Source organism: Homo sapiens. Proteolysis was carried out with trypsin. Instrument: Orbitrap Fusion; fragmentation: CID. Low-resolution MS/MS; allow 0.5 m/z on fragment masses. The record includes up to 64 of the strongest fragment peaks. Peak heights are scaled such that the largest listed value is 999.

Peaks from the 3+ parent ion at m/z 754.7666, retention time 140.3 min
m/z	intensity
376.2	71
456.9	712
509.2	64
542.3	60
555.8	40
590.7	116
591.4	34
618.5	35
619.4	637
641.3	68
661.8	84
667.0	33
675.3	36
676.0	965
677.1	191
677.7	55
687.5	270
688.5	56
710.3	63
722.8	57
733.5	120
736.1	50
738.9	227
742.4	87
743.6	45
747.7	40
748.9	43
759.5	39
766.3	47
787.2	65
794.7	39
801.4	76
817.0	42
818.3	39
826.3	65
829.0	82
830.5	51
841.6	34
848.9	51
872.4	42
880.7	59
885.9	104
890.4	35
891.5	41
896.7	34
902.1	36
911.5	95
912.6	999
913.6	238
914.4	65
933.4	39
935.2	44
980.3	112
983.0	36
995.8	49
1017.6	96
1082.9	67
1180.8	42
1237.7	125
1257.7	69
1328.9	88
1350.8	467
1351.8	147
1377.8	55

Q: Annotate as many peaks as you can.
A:
376.2  y1 +K[TMT6plex]
687.5  y4 +PTI
912.6  y6 +PQ
456.9  y6(2+)
896.7  y14(2+)
1017.6  b7
1180.8  b8 +Y
1237.7  b9 +G
619.4  b9(2+)
1350.8  b10 +I
676.0  b10(2+)
590.7  b8(2+) or y3
688.5  y4 isotope
913.6  y6 isotope
1351.8  b10 isotope

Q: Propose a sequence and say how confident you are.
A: [TMT6plex]-QILTC[Carbamidomethyl]TAYGIPQPTIK[TMT6plex]
Certainty: 0.99